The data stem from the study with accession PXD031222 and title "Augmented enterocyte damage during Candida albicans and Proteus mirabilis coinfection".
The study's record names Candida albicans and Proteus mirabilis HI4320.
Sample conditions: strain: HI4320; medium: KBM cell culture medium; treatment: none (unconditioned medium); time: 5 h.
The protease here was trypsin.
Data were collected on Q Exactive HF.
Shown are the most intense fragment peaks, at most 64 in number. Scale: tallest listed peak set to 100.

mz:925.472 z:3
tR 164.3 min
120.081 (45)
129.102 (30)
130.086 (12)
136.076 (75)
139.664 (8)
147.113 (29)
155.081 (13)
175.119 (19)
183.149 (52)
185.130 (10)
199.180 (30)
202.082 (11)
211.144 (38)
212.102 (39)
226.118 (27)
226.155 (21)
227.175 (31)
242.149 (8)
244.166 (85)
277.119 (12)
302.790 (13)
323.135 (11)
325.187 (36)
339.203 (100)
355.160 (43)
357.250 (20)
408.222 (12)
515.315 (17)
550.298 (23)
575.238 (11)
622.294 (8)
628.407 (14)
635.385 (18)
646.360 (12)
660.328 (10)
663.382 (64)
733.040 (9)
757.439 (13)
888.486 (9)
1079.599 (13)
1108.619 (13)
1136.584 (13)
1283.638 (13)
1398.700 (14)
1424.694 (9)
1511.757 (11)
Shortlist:
1. PIQPNIPGAEYGINSDGFFELSALPK | confident
Modified residues: none; Molecular formula: C128H192N30O39; Theoretical neutral mass: 2773.3963 Da; Intensity explained: 79%; Bond coverage: 12 of 25; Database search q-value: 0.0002; Observed mass: 2773.394 Da; Residues the ladder does not order: P1-I2, P4-N5, P7-A9, E10-I13, N14-F19, S22-A23
Labelled peaks:
120.081: Imm-F
129.102: y1-H2O+
130.086: y1-NH3+
136.076: Imm-Y
147.113: y1+
155.081: internal-PG
183.149: a2+
185.130: internal-AL
202.082: internal-NS
211.144: b2+
212.102: internal-PN
226.118: internal-QP
226.155: y2-H2O+
242.149: internal-IQ
244.166: y2+
277.119: internal-FE
325.187: internal-PNI
339.203: b3+
355.160: internal-PGAE
357.250: y3+
515.315: y5+
550.298: b5+
628.407: y6+
635.385: a6+
646.360: b6-NH3+
663.382: b6+
757.439: y7+
888.486: b9+
1424.694: y13+